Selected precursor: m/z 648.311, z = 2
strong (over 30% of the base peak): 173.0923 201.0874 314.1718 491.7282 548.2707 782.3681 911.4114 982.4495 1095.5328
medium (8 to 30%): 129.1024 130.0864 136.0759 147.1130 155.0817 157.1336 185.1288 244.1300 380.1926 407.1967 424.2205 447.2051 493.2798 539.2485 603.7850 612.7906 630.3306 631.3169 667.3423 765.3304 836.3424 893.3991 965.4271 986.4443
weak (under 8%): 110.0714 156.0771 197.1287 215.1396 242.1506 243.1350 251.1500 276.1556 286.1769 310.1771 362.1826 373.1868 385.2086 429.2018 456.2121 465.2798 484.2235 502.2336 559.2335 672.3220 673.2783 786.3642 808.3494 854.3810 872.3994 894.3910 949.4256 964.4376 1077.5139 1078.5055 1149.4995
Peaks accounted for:
b2	201.0874
y8	982.4495
a2	173.0923
y7	911.4114
y9²⁺	548.2707
y9	1095.5328
b3	314.1718
y6	782.3681
y8²⁺	491.7282
y5	667.3423
y1	147.1130
y1-H2O	129.1024
y4	539.2485
y3	424.2205
y10-H2O²⁺	603.7850
immonium Y	136.0759
y7-H2O	893.3991
y1-NH3	130.0864
y8-NH3	965.4271
y10²⁺	612.7906
int LA	185.1288
int LA-CO	157.1336
y3-NH3	407.1967
b9	986.4443
int DK	244.1300
y7-H2O²⁺	447.2051
y7-NH3	894.3910
y2	310.1771
b4	385.2086
y8-H2O	964.4376
int EL-CO	215.1396
b8	872.3994
y9-NH3	1078.5055
int EL	243.1350
y7²⁺	456.2121
a3	286.1769
int LAED	429.2018
b10	1149.4995
y9-H2O	1077.5139
Suggested sequence: AELAEDKDNYK
Chance of being right: 99%
Next best: -
Theoretical neutral mass: 1294.6041 Da
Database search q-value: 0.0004
From protein: Heat shock protein HSP 90-beta (hsp90ab1, O57521)
Position in protein: 416-426
Organism: Danio rerio
Residues the ladder does not order: none

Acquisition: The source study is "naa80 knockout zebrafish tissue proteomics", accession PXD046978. This sample is of Danio rerio origin. Zebrafish carrying CRISPR knockout alleles of naa80, the actin N-terminal acetyltransferase, were used to test whether Naa80 acetylates actins in vivo. Skeletal muscle, heart and gut from wild-type, heterozygous and homozygous (two allele) adult fish were analysed by shotgun proteomics to read actin N-terminal acetylation status. Recorded for this sample: material: gut; genotype: wild type. Digested with trypsin. Spectra from Orbitrap Exploris 480, fragmentation method HCD.